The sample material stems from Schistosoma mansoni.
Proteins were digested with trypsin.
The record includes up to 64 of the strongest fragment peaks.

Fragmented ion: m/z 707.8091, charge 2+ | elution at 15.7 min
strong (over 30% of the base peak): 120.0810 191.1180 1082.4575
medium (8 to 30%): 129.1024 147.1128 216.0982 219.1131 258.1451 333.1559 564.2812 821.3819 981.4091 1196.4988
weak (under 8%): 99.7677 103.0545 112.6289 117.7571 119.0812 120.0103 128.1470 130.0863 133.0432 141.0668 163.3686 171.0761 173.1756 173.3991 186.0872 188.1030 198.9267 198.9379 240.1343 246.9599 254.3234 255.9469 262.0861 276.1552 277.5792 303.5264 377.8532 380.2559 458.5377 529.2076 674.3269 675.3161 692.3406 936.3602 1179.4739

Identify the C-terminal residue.
Residue: lysine (K).

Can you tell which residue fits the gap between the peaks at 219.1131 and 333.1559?
gap=114.0428; residue=asparagine (N); residue mass=114.0429

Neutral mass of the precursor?
The neutral mass is 1413.604 Da, from (m/z − 1.00728) × 2.

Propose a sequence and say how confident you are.
FANTC(+57.02)EQC(+57.02)KEK (0.99)

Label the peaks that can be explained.
120.08,immonium F
129.10,y1-H2O
130.09,y1-NH3
133.04,immonium C(cam)
147.11,y1
186.09,AN internal
188.10,NT-CO internal
191.12,a2
216.10,NT internal
219.11,b2
258.15,y2-H2O
262.09,TC(+57.02) internal
276.16,y2
333.16,b3
564.28,y4
674.33,y5-H2O
675.32,y5-NH3
692.34,y5
821.38,y6
981.41,y7
1082.46,y8
1179.47,y9-NH3
1196.50,y9